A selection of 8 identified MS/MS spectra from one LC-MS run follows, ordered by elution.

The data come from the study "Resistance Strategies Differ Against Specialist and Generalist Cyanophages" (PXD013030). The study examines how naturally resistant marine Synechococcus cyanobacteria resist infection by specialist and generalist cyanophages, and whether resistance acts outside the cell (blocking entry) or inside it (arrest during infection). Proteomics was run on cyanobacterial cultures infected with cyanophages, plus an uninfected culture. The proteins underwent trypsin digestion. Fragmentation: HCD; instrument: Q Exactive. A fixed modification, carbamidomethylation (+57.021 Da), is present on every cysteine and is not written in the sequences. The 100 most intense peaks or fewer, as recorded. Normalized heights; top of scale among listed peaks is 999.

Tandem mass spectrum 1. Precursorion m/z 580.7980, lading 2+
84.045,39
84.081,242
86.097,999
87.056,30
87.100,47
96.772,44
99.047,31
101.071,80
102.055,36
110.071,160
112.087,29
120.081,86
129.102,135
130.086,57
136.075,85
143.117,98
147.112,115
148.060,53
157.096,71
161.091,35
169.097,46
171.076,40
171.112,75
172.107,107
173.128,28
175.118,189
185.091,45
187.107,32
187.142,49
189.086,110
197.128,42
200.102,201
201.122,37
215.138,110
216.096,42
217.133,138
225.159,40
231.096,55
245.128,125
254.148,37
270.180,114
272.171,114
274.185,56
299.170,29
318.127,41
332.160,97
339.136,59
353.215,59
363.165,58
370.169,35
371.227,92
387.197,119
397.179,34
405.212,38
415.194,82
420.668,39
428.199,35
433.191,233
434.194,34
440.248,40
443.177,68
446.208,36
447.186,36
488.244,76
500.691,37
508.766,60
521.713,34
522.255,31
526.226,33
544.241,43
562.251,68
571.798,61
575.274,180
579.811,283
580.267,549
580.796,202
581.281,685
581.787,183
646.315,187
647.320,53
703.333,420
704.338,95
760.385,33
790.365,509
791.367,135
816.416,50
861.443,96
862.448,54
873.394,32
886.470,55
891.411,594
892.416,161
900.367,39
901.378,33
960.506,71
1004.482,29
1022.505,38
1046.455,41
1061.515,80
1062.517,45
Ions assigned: 86.097 = L/I immonium; 87.100 = L/I immonium iso1; 112.087 = R-17 immonium; 129.102 = a2; 143.117 = int(GI-28); 157.096 = b2; 161.091 = int(TS-28); 171.076 = int(TS-18); 171.112 = int(GI); 175.118 = y1; 187.142 = int(IT-28); 189.086 = int(TS); 197.128 = int(IT-18); 215.138 = int(IT); 216.096 = int(SGA); 270.180 = b3; 353.215 = b4-18; 370.169 = y3-17; 371.227 = b4; 387.197 = y3; 440.248 = b5-18; 446.208 = y9^2+; 488.244 = y4; 522.255 = y11-18^2+; 575.274 = y5; 580.796 = p^2+; 646.315 = y6; 647.320 = y6 iso1; 703.333 = y7; 704.338 = y7 iso1; 790.365 = y8; 791.367 = y8 iso1; 873.394 = y9-18; 891.411 = y9; 892.416 = y9 iso1; 1061.515 = y11; 1062.517 = y11 iso1
Putative IDs:
1. VGITSGASTPDR (prob. 99%)
Molecular formula: C47H81N15O19
Residues whose order the peaks leave open: P10-D11

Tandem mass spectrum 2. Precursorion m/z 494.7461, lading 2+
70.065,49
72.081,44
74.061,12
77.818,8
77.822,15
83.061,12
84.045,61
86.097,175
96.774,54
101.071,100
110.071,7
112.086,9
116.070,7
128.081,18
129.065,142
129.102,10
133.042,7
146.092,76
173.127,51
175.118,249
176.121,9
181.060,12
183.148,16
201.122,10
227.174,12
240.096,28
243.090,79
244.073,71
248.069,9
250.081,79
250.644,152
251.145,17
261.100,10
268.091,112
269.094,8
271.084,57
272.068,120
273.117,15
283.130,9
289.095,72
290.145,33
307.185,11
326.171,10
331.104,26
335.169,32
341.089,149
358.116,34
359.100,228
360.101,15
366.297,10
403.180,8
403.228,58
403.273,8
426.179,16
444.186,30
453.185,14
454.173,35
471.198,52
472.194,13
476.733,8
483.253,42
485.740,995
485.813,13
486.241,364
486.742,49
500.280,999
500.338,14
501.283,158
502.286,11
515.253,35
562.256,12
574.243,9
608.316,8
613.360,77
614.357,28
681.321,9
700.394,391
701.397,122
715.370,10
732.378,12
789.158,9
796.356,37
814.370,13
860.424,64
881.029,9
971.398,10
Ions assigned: 70.065 = P immonium; 84.045 = Q-17 immonium; 86.097 = L/I immonium; 101.071 = a1; 112.086 = R-17 immonium; 133.042 = C(cam) immonium; 173.127 = int(SL-28); 175.118 = y1; 176.121 = y1 iso1; 201.122 = int(SL); 248.069 = int(CS); 250.644 = y4^2+; 251.145 = y4^2+ iso1; 261.100 = a2; 271.084 = b2-18; 272.068 = b2-17; 273.117 = y2-17; 289.095 = b2; 290.145 = y2; 307.185 = y5^2+; 326.171 = int(PLD); 358.116 = b3-18; 359.100 = b3-17; 360.101 = b3-17 iso1; 403.228 = y3; 471.198 = b4-18; 483.253 = y4-17; 485.740 = p-18^2+; 486.241 = p-18^2+ iso1; 486.742 = p-18^2+ iso2; 500.280 = y4; 501.283 = y4 iso1; 502.286 = y4 iso2; 613.360 = y5; 700.394 = y6; 701.397 = y6 iso1; 796.356 = b7-18; 814.370 = b7; 860.424 = y7
Putative IDs:
1. QCSLPLDR (prob. 99%)
Molecular formula: C40H69N13O14S
Residues whose order the peaks leave open: none

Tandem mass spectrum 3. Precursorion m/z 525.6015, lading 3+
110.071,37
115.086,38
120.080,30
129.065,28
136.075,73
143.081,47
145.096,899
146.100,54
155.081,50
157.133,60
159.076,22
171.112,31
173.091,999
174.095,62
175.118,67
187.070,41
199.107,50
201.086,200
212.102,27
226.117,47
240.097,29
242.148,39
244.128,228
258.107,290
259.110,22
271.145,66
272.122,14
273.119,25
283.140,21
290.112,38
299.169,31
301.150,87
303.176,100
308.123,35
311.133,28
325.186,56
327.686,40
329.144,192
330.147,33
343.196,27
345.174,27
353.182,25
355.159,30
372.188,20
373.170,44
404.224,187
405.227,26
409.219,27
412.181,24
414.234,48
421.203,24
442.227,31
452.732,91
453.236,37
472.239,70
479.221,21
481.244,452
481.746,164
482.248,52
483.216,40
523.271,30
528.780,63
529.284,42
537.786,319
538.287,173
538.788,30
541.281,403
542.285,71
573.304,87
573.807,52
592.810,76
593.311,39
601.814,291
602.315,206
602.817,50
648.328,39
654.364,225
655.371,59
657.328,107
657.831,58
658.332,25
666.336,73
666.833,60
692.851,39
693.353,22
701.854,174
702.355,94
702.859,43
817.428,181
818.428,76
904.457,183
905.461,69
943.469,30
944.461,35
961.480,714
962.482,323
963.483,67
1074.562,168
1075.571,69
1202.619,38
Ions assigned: 110.071 = H immonium; 115.086 = int(AA-28); 129.065 = int(GA); 136.075 = Y immonium; 143.081 = int(AA); 145.096 = a2; 146.100 = a2 iso1; 155.081 = b2-18; 159.076 = int(TG); 171.112 = int(IG); 173.091 = b2; 174.095 = b2 iso1; 175.118 = y1; 187.070 = int(EG); 201.086 = int(AE); 226.117 = b3-18; 240.097 = int(AEG-18); 242.148 = int(GAI); 244.128 = b3; 258.107 = int(AEG); 259.110 = int(AEG) iso1; 271.145 = y5^2+; 272.122 = int(AAE); 290.112 = int(GSY-18); 299.169 = int(GAIG); 303.176 = y3; 308.123 = int(GSY); 327.686 = y6^2+; 329.144 = int(AAEG); 330.147 = int(AAEG) iso1; 345.174 = a4; 355.159 = b4-18; 373.170 = b4; 404.224 = y4; 405.227 = y4 iso1; 409.219 = y7^2+; 412.181 = b5-18; 421.203 = int(IGSY); 452.732 = y8^2+; 453.236 = y8^2+ iso1; 472.239 = y9-18^2+; 481.244 = y9^2+; 481.746 = y9^2+ iso1; 482.248 = y9^2+ iso2; 483.216 = b6-18; 523.271 = y5-18; 528.780 = y10-18^2+; 529.284 = y10-18^2+ iso1; 537.786 = y10^2+; 538.287 = y10^2+ iso1; 538.788 = y10^2+ iso2; 541.281 = y5; 542.285 = y5 iso1; 573.304 = y11^2+; 573.807 = y11^2+ iso1; 592.810 = y12-18^2+; 593.311 = y12-18^2+ iso1; 601.814 = y12^2+; 602.315 = y12^2+ iso1; 602.817 = y12^2+ iso2; 654.364 = y6; 655.371 = y6 iso1; 657.328 = y13-18^2+; 657.831 = y13-18^2+ iso1; 658.332 = y13-18^2+ iso2; 666.336 = y13^2+; 666.833 = y13^2+ iso1; 692.851 = y14-18^2+; 693.353 = y14-18^2+ iso1; 701.854 = y14^2+; 702.355 = y14^2+ iso1; 702.859 = y14^2+ iso2; 817.428 = y7; 818.428 = y7 iso1; 904.457 = y8; 905.461 = y8 iso1; 943.469 = y9-18; 944.461 = y9-17; 961.480 = y9; 962.482 = y9 iso1; 963.483 = y9 iso2; 1074.562 = y10; 1075.571 = y10 iso1; 1202.619 = y12
Putative IDs:
1. TAAEGAIGSYIHTGAR (prob. 99%)
Molecular formula: C67H107N21O23
Residues whose order the peaks leave open: T1-A2, G14-A15

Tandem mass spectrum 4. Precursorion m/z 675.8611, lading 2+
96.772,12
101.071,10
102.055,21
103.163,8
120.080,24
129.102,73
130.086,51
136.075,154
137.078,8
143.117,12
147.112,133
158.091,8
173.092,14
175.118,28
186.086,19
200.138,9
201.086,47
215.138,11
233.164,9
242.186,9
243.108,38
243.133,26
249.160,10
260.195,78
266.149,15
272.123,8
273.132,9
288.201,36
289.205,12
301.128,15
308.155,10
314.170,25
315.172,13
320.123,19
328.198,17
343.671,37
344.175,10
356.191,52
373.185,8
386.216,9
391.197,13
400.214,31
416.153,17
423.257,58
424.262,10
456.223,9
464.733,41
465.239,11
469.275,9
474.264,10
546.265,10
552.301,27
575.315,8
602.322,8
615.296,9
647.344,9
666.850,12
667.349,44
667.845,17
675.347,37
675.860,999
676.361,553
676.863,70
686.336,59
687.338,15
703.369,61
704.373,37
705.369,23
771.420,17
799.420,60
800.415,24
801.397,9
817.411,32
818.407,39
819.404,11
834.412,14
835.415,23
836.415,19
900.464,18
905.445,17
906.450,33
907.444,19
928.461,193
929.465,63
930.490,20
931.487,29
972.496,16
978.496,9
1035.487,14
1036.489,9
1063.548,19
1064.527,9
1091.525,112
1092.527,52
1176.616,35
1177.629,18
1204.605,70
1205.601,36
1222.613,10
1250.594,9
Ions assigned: 102.055 = E immonium; 129.102 = y1-18; 130.086 = y1-17; 136.075 = Y immonium; 137.078 = Y immonium iso1; 147.112 = y1; 158.091 = int(NA-28); 186.086 = int(NA); 215.138 = int(IE-28); 242.186 = y2-18; 243.133 = int(IE); 260.195 = y2; 308.155 = b5^2+; 314.170 = int(AIE); 343.671 = b6^2+; 344.175 = b6^2+ iso1; 400.214 = b7^2+; 423.257 = y3; 424.262 = y3 iso1; 456.223 = b8-17^2+; 464.733 = b8^2+; 465.239 = b8^2+ iso1; 546.265 = b9^2+; 552.301 = y4; 615.296 = b5; 666.850 = p-18^2+; 667.349 = p-17^2+; 667.845 = p-17^2+ iso1; 675.860 = p^2+; 676.361 = p^2+ iso1; 676.863 = p^2+ iso2; 686.336 = b6; 687.338 = b6 iso1; 771.420 = a7; 799.420 = b7; 900.464 = a8; 928.461 = b8; 929.465 = b8 iso1; 1091.525 = b9; 1092.527 = b9 iso1; 1176.616 = a10; 1177.629 = a10 iso1; 1204.605 = b10; 1205.601 = b10 iso1
Putative IDs:
1. RACLNAIEYLK (prob. 99%)
Molecular formula: C59H99N17O17S
Residues whose order the peaks leave open: R1-N5

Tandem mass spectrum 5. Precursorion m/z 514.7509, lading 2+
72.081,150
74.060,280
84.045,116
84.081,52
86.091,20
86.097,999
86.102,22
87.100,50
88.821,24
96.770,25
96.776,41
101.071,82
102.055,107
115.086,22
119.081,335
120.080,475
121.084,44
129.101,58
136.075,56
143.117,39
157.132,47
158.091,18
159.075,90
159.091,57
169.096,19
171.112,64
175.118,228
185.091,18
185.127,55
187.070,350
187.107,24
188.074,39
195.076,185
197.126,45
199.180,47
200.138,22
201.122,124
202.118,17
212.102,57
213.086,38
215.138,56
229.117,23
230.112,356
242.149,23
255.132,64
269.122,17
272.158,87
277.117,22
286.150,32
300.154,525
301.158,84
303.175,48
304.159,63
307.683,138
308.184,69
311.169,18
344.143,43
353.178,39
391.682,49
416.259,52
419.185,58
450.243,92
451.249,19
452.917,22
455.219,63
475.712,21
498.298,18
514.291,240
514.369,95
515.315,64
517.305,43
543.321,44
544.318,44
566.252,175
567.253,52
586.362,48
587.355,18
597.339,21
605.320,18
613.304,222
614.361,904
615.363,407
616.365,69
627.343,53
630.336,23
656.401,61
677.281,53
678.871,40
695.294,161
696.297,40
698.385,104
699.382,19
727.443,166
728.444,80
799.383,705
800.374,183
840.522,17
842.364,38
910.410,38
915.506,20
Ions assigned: 74.060 = a1; 84.045 = Q-17 immonium; 101.071 = Q immonium; 120.080 = F immonium; 121.084 = F immonium iso1; 136.075 = Y immonium; 158.091 = y1-17; 159.091 = W immonium; 175.118 = y1; 202.118 = a2; 212.102 = b2-18; 213.086 = b2-17; 230.112 = b2; 286.150 = y2-17; 303.175 = y2; 391.682 = y5-17^2+; 450.243 = y3; 451.249 = y3 iso1; 613.304 = y4; 799.383 = y5; 910.410 = y6-17
Putative IDs:
1. TQWYFQR (prob. 99%)
Molecular formula: C49H65N13O12
Residues whose order the peaks leave open: T1-Q2

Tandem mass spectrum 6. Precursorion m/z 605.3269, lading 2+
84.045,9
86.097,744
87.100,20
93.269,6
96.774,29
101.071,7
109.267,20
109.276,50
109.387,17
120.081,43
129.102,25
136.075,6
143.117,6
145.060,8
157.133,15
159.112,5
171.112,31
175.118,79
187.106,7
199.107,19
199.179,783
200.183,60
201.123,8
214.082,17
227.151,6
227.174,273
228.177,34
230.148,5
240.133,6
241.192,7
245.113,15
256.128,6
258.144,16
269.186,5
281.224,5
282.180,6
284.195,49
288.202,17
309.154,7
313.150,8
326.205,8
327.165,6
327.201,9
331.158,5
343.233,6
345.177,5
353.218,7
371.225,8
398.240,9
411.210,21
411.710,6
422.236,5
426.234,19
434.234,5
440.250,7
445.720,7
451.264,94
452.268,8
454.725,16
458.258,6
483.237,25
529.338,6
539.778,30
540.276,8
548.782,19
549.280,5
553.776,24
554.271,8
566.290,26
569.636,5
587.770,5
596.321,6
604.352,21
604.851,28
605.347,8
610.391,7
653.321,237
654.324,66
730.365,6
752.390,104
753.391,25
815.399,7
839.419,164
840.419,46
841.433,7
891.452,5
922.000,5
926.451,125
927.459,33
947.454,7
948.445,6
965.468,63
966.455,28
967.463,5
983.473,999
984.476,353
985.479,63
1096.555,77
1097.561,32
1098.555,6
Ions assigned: 86.097 = L/I immonium; 87.100 = L/I immonium iso1; 136.075 = Y immonium; 143.117 = int(LG-28); 145.060 = int(GS); 159.112 = int(SV-28); 171.112 = int(LG); 175.118 = y1; 187.106 = int(SV); 199.179 = a2; 200.183 = a2 iso1; 227.174 = b2; 228.177 = b2 iso1; 240.133 = int(LGS-18); 258.144 = int(LGS); 284.195 = b3; 288.202 = y2; 327.165 = y5^2+; 331.158 = int(GSSV); 343.233 = a4; 345.177 = int(LGSS); 353.218 = b4-18; 371.225 = b4; 411.210 = y7-18^2+; 411.710 = y7-18^2+ iso1; 434.234 = y3-17; 440.250 = b5-18; 451.264 = y3; 452.268 = y3 iso1; 454.725 = y8-18^2+; 458.258 = b5; 483.237 = y9-18^2+; 539.778 = y10-18^2+; 540.276 = y10-18^2+ iso1; 548.782 = y10^2+; 549.280 = y10^2+ iso1; 566.290 = y4; 596.321 = p-18^2+; 653.321 = y5; 654.324 = y5 iso1; 752.390 = y6; 753.391 = y6 iso1; 839.419 = y7; 840.419 = y7 iso1; 926.451 = y8; 927.459 = y8 iso1; 965.468 = y9-18; 966.455 = y9-17; 967.463 = y9-17 iso1; 983.473 = y9; 984.476 = y9 iso1; 985.479 = y9 iso2; 1096.555 = y10; 1097.561 = y10 iso1; 1098.555 = y10 iso2
Putative IDs:
1. LLGSSVSDYIR (prob. 99%)
Molecular formula: C53H88N14O18
Residues whose order the peaks leave open: none

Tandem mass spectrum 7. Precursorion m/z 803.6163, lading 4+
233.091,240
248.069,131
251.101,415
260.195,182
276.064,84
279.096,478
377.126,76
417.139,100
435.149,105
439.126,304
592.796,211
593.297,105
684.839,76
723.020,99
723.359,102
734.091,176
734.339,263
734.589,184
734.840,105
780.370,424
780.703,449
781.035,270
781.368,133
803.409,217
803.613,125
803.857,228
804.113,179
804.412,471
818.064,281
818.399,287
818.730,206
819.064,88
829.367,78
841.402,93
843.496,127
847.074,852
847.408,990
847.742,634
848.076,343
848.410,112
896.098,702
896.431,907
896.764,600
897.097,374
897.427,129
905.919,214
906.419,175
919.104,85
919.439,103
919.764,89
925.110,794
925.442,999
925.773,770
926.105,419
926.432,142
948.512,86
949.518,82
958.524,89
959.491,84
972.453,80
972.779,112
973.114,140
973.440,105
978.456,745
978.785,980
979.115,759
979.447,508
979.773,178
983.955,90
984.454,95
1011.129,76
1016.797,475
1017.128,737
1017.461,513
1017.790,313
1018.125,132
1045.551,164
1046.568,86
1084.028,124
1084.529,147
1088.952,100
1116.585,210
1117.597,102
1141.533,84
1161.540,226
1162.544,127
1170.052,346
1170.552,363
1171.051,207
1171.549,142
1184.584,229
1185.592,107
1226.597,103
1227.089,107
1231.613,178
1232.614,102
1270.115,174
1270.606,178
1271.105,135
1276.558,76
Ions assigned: 248.069 = int(CS); 251.101 = a2; 260.195 = y2; 276.064 = int(DC); 279.096 = b2; 439.126 = b3; 684.839 = y13^2+; 723.020 = y20^3+; 723.359 = y20^3+ iso1; 734.091 = y27^4+; 734.339 = y27^4+ iso1; 734.589 = y27^4+ iso2; 734.840 = y27^4+ iso3; 780.370 = y22^3+; 780.703 = y22^3+ iso1; 781.035 = y22^3+ iso2; 781.368 = y22^3+ iso3; 803.613 = p^4+; 803.857 = p^4+ iso1; 804.113 = p^4+ iso2; 818.064 = y23^3+; 818.399 = y23^3+ iso1; 818.730 = y23^3+ iso2; 819.064 = y23^3+ iso3; 843.496 = y8; 847.074 = y24^3+; 847.408 = y24^3+ iso1; 847.742 = y24^3+ iso2; 848.076 = y24^3+ iso3; 896.098 = y25^3+; 896.431 = y25^3+ iso1; 896.764 = y25^3+ iso2; 897.097 = y25^3+ iso3; 905.919 = y17^2+; 906.419 = y17^2+ iso1; 925.110 = y26^3+; 925.442 = y26^3+ iso1; 925.773 = y26^3+ iso2; 926.105 = y26^3+ iso3; 958.524 = y9; 978.456 = y27^3+; 978.785 = y27^3+ iso1; 979.115 = y27^3+ iso2; 979.447 = y27^3+ iso3; 1016.797 = y28^3+; 1017.128 = y28^3+ iso1; 1017.461 = y28^3+ iso2; 1017.790 = y28^3+ iso3; 1045.551 = y10; 1084.028 = y20^2+; 1084.529 = y20^2+ iso1; 1116.585 = y11; 1117.597 = y11 iso1; 1141.533 = y21^2+; 1161.540 = y22-17^2+; 1170.052 = y22^2+; 1170.552 = y22^2+ iso1; 1171.051 = y22^2+ iso2; 1171.549 = y22^2+ iso3; 1226.597 = y23^2+; 1227.089 = y23^2+ iso1; 1231.613 = y12; 1232.614 = y12 iso1; 1270.115 = y24^2+; 1270.606 = y24^2+ iso1; 1271.105 = y24^2+ iso2
Putative IDs:
1. YDCSFSLGDSLRPGCQHDASDAAQLAELK (prob. 99%)
Molecular formula: C134H207N39O49S2
Residues whose order the peaks leave open: S10-R12, P13-Q16, A22-E27, L28-K29

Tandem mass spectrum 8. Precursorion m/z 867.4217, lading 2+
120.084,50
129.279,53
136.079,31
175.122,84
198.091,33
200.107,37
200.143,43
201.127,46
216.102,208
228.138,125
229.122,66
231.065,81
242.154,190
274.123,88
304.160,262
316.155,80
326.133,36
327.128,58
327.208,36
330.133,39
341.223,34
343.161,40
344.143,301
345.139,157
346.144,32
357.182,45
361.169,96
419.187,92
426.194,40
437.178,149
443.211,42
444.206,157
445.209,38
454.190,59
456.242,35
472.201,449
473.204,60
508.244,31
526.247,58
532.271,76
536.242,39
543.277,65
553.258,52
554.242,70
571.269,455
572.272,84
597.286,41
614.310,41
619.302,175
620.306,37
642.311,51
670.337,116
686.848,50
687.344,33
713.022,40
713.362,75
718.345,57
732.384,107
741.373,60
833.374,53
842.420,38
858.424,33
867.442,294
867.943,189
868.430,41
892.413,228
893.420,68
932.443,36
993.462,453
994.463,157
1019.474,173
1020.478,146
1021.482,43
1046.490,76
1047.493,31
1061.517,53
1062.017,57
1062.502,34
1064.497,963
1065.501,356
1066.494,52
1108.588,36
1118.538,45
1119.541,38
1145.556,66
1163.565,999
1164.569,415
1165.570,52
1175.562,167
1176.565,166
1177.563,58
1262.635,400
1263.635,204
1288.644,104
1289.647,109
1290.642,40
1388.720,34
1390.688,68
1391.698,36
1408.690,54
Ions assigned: 274.123 = int(CL); 304.160 = y2; 326.133 = b3-18; 344.143 = b3; 419.187 = y3; 444.206 = a4; 445.209 = a4 iso1; 454.190 = b4-18; 456.242 = int(DLQV); 472.201 = b4; 473.204 = b4 iso1; 532.271 = y4; 543.277 = a5; 553.258 = b5-18; 554.242 = b5-17; 571.269 = b5; 572.272 = b5 iso1; 619.302 = y5; 620.306 = y5 iso1; 670.337 = b6; 686.848 = y12-18^2+; 687.344 = y12-18^2+ iso1; 732.384 = y6; 741.373 = b7; 842.420 = b8; 892.413 = y7; 893.420 = y7 iso1; 993.462 = y8; 994.463 = y8 iso1; 1046.490 = y9-18; 1047.493 = y9-18 iso1; 1064.497 = y9; 1065.501 = y9 iso1; 1145.556 = y10-18; 1163.565 = y10; 1164.569 = y10 iso1; 1165.570 = y10 iso2; 1262.635 = y11; 1263.635 = y11 iso1; 1390.688 = y12; 1391.698 = y12 iso1
Putative IDs:
1. DDLQVVATCLSLDER (prob. 99%)
Molecular formula: C71H120N20O28S
Residues whose order the peaks leave open: D1-L3, E14-R15